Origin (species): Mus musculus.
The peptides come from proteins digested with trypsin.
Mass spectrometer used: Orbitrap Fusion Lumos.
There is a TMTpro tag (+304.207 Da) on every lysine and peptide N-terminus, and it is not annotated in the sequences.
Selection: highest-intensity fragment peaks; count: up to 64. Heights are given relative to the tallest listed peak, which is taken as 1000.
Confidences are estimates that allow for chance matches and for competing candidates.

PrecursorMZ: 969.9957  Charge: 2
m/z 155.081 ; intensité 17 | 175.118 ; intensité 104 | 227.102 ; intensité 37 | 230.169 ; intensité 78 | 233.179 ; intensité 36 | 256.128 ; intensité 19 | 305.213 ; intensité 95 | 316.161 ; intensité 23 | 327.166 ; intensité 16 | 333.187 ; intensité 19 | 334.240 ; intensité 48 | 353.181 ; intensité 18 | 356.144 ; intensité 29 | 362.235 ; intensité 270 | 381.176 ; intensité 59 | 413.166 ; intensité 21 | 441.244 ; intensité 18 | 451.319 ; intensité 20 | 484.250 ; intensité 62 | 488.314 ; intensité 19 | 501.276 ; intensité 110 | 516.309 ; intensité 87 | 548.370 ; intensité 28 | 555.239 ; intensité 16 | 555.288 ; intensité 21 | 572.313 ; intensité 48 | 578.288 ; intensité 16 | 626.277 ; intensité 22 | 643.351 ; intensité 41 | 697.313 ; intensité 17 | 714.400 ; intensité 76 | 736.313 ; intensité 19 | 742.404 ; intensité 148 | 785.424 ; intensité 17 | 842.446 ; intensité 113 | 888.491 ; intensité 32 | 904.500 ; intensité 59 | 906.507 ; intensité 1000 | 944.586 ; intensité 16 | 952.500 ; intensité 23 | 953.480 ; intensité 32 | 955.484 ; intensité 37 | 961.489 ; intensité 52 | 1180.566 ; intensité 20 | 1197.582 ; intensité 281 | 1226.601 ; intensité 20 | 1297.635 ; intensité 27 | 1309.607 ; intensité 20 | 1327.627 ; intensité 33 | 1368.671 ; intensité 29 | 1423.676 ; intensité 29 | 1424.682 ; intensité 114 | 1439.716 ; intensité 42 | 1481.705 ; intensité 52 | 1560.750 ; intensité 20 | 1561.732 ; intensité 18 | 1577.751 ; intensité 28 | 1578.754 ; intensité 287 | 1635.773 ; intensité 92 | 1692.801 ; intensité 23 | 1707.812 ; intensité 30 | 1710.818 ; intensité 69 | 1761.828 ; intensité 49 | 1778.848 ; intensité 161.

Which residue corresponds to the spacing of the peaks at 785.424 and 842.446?
The observed gap, 57.022, agrees with the residue mass of glycine (G), 57.021.

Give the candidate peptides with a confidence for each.
GPGPEPEEGAAAAPASAR
Match confidence: 99%
Other contenders: nothing close

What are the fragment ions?
y1 175.118
y3 333.187
y5 501.276
y6 572.313
y7 643.351
y9 785.424
y10 842.446
y13 1197.582
y15 1423.676
y17 1577.751
b1 362.235
b3 516.309
b5 742.404
y3-NH3 316.161
y5-NH3 484.250
y6-NH3 555.288
y11-H2O 953.480
y13-NH3 1180.566
y14-NH3 1309.607
a1 334.240
a3 488.314
PAS internal 256.128
APAS internal 327.166
EPE internal 356.144
PGPE internal 381.176
PEEG internal 413.166
PEEGAA internal 555.239
whole tag 305.213